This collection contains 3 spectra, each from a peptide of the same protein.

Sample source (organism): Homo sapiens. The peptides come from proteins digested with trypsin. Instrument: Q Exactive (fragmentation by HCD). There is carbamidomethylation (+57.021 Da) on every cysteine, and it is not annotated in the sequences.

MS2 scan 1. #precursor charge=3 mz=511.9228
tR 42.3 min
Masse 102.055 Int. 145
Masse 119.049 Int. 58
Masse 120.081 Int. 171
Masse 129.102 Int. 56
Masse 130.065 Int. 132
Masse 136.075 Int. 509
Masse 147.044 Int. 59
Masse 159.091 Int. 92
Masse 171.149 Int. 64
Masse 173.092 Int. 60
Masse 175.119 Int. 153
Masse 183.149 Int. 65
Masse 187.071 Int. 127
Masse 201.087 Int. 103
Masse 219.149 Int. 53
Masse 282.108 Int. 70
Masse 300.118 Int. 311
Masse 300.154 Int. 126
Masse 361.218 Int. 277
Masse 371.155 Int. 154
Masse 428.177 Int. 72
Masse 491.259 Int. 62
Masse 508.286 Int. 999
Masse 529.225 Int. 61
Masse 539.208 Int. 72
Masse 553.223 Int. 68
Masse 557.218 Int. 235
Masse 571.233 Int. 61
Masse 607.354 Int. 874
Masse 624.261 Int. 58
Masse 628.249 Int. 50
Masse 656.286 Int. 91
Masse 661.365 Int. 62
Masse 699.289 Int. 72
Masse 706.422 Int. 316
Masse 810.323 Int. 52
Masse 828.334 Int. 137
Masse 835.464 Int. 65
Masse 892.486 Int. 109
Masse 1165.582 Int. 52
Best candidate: EAAPSDAGEVVFSVR 99%
Peaks accounted for: y4 = 508.286, y5 = 607.354, y6 = 706.422, int PSD = 300.118, y3 = 361.218, int PSDAGE = 557.218, imm. F = 120.081, int APSD = 371.155, y1 = 175.119, a1 = 102.055, b9 = 828.334, int DA = 187.071, y8 = 892.486, b2 = 201.087, b8 = 699.289, int PSDAG = 428.177, int PSD-H2O = 282.108, b6-H2O = 553.223, y7 = 835.464, y4-NH3 = 491.259, b6 = 571.233, a2 = 173.092, b7-H2O = 624.261, b9-H2O = 810.323, y11 = 1165.582

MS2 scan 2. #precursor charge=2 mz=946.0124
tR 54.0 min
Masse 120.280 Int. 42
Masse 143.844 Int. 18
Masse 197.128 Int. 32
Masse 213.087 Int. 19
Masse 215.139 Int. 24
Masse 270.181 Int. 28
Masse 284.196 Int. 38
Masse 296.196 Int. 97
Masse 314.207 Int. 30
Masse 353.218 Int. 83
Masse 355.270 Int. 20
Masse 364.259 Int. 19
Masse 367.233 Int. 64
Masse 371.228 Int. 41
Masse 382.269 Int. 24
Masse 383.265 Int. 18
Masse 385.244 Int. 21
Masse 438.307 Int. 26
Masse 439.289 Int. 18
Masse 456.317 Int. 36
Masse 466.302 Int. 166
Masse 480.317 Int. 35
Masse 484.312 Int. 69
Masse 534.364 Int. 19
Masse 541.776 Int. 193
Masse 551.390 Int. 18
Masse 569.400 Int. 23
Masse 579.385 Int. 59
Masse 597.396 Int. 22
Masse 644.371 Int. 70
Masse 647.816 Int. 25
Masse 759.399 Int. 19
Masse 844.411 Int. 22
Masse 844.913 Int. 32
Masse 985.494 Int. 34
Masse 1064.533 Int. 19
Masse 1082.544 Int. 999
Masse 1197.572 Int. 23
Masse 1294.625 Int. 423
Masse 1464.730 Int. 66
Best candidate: LTVLGLPDPPEDAEVVAR 99%
Peaks accounted for: y10 = 1082.544, y12 = 1294.625, y10^2+ = 541.776, b5-H2O = 466.302, b3-H2O = 296.196, y6 = 644.371, b5 = 484.312, y14 = 1464.730, b6-H2O = 579.385, int TVLG = 371.228, int LGL = 284.196, a5 = 456.317, y9 = 985.494, b2-H2O = 197.128, b3 = 314.207, int VLG = 270.181, y12^2+ = 647.816, b2 = 215.139, y11 = 1197.572, a6 = 569.400, b6 = 597.396, int PD = 213.087, y10-H2O = 1064.533, y7 = 759.399, int VLGL = 383.265

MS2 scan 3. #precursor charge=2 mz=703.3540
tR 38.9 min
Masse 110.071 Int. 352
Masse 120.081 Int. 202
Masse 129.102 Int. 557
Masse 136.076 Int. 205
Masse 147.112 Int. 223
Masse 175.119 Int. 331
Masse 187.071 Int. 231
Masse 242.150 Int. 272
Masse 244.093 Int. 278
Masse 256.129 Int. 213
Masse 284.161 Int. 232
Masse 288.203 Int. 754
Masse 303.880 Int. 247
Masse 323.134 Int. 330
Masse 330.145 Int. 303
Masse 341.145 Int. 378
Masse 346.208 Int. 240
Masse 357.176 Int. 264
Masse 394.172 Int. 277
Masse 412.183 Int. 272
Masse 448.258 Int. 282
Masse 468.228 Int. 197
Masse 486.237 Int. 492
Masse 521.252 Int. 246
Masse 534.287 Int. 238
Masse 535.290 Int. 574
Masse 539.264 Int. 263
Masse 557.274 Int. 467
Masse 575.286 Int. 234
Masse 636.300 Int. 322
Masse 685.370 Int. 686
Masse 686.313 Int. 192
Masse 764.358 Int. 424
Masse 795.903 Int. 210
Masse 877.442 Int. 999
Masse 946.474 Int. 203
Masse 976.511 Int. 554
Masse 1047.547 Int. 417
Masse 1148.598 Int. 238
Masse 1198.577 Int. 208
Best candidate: EGATAVLQCELSK 99%
Peaks accounted for: y7 = 877.442, y1-H2O = 129.102, y8 = 976.511, y6 = 764.358, y9 = 1047.547, b4-H2O = 341.145, y5 = 636.300, b5-H2O = 412.183, y10 = 1148.598, b2 = 187.071, y1 = 147.112

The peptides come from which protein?
Obscurin (OBSCN, Q5VST9).